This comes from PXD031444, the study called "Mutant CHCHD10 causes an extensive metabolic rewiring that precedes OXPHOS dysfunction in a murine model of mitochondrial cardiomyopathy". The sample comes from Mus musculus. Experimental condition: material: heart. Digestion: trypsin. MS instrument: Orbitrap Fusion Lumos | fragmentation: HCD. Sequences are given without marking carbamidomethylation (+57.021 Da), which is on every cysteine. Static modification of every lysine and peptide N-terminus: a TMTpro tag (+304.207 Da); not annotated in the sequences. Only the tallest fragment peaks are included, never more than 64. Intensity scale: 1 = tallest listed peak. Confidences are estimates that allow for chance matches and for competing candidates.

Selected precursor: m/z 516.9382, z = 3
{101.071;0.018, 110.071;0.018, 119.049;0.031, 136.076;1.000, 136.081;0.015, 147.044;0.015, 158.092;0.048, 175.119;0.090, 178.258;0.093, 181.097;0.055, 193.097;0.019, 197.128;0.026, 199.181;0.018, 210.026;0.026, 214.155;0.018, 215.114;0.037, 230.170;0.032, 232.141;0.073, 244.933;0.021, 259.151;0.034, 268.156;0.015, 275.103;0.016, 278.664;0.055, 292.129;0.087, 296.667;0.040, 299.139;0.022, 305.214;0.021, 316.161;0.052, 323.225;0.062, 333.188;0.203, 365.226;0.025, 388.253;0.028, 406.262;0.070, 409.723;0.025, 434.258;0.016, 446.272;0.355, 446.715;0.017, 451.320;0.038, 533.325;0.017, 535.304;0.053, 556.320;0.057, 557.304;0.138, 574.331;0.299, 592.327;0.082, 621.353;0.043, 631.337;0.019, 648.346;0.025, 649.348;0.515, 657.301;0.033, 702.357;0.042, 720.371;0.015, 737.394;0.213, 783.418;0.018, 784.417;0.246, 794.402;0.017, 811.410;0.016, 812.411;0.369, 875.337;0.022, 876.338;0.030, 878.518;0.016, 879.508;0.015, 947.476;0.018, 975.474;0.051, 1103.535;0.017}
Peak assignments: 175.119 y1; 232.141 y2; 333.188 y3; 446.272 y4; 574.331 y5; 737.394 y6; 406.262 b1; 535.304 b2; 592.327 b3; 649.348 b4; 812.411 b5; 975.474 b6; 1103.535 b7; 158.092 y1-17; 215.114 y2-17; 316.161 y3-17; 556.320 y5-18; 557.304 y5-17; 278.664 y5-18^2+; 720.371 y6-17; 631.337 b4-18; 794.402 b5-18; 621.353 a4; 784.417 a5; 947.476 a6; 292.129 internal YQ; 101.071 imm. Q; 136.076 imm. Y; 305.214 intact tag
Shortlist:
* TEGGYYQITGR (prob. 99%)
Modifications: only the fixed ones | Molecular formula: C62[13C]7H106N16[15N]2O22 | Precursor error: +1.5 ppm | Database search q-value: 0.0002 | Source protein: Acetyl-coenzyme A synthetase 2-like, mitochondrial (Acss1, Q99NB1) | Order taken from the database: none